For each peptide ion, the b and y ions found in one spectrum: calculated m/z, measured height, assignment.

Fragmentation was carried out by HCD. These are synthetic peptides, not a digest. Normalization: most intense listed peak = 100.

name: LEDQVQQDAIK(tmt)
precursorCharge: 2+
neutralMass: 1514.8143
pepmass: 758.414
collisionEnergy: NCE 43
productMz: [243.134,358.161,376.276,486.219,489.360,560.397,675.424,803.482,931.541]
rel: [50.0,18.0,100.0,7.0,30.0,41.0,23.0,15.0,10.0]
ion: ["b2","b3","y1","b4","y2","y3","y4","y5","y6"]

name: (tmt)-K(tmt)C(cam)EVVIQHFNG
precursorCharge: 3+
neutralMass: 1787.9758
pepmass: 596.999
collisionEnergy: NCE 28
productMz: [190.082,294.218,337.151,438.754,474.210,488.289,537.823,594.365,658.394,726.924,1187.722,1315.781]
rel: [3.0,2.0,6.0,4.0,6.0,8.0,26.0,32.0,100.0,17.0,1.0,2.0]
ion: ["y2","b1²⁺","y3","b3²⁺","y4","b4²⁺","b5²⁺","b6²⁺","b7²⁺","b8²⁺","b6","b7"]

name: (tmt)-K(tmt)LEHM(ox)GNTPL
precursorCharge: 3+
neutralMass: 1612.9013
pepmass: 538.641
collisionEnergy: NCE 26
productMz: [229.155,330.202,415.281,483.810,557.328,585.839,642.860,693.384]
rel: [100.0,7.0,2.0,13.0,5.0,2.0,22.0,56.0]
ion: ["y2","y3","b3²⁺","b4²⁺","b5²⁺","b6²⁺","b7²⁺","b8²⁺"]

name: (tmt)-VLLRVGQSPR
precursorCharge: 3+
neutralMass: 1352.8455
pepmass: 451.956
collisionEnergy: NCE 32
productMz: [175.119,272.172,322.180,329.239,356.258,359.204,400.230,434.303,442.323,456.772,487.262,498.332,513.314,541.848,544.284,555.407,590.374,643.352]
rel: [34.0,17.0,4.3,27.7,55.3,27.7,4.3,8.5,72.4,6.4,19.2,40.4,34.0,100.0,97.9,31.9,21.3,68.1]
ion: ["y1","y2","y6²⁺","b1","b4²⁺","y3","y7²⁺","b6²⁺","b2","y8²⁺","y4","b7²⁺","y9²⁺","b8²⁺","y5","b3","b9²⁺","y6"]

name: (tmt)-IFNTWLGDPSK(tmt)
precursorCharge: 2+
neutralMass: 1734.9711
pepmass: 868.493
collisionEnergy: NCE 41
productMz: [343.254,376.276,463.308,490.323,560.361,604.366,675.387,705.413,732.409,845.493,891.493,1004.577,1031.572,1061.598,1132.620,1176.625]
rel: [36.0,23.0,10.0,17.0,100.0,22.0,3.0,18.0,8.0,6.0,7.0,3.0,2.0,1.0,1.0,6.0]
ion: ["b1","y1","y2","b2","y3","b3","y4","b4","y5","y6","b5","b6","y7","b7","y8","b8"]

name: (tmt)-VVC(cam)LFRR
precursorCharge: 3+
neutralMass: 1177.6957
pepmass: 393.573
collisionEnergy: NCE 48
productMz: [175.119,239.648,296.190,329.239,376.205,425.739,428.307,478.288,588.338]
rel: [78.0,1.0,2.0,100.0,3.0,3.0,29.0,1.0,4.0]
ion: ["y1","y3²⁺","y4²⁺","b1","y5²⁺","y6²⁺","b2","y3","b3"]

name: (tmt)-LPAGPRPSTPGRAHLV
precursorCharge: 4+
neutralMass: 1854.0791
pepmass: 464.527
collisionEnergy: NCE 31
productMz: [118.086,231.170,343.254,375.224,411.263,472.947,496.626,503.306,504.951,542.313,553.830,580.007,749.442]
rel: [3.0,5.0,3.0,2.0,2.0,2.0,3.0,3.0,1.0,100.0,4.0,15.0,2.0]
ion: ["y1","y2","b1","y7²⁺","b6²⁺","b12³⁺","b13³⁺","b8²⁺","y15³⁺","b14³⁺","b9²⁺","b15³⁺","y7"]

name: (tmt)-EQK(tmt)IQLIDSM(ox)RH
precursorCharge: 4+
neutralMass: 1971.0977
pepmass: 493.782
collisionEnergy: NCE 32
productMz: [156.077,273.626,312.178,331.140,359.213,387.682,422.768,444.224,459.213,479.310,543.340,546.245,599.882,606.350,656.424,661.272,713.937,774.356,887.440]
rel: [32.0,7.0,1.0,5.0,2.0,5.0,78.0,1.0,1.0,67.0,100.0,12.0,53.0,3.0,3.0,30.0,5.0,9.0,3.0]
ion: ["y1","y4²⁺","y2","y5²⁺","b1","y6²⁺","b3²⁺","y7²⁺","y3","b4²⁺","b5²⁺","y4","b6²⁺","b11³⁺","b7²⁺","y5","b8²⁺","y6","y7"]

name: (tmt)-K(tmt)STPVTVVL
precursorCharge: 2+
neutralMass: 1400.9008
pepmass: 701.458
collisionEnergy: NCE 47
productMz: [132.102,231.170,436.784,486.318,536.842,586.376,587.428,674.460,775.508,872.561,971.629,1072.677]
rel: [3.7,11.0,9.8,100.0,45.1,1.2,19.5,12.2,19.5,2.4,8.5,4.9]
ion: ["y1","y2","b4²⁺","b5²⁺","b6²⁺","b7²⁺","b1","b2","b3","b4","b5","b6"]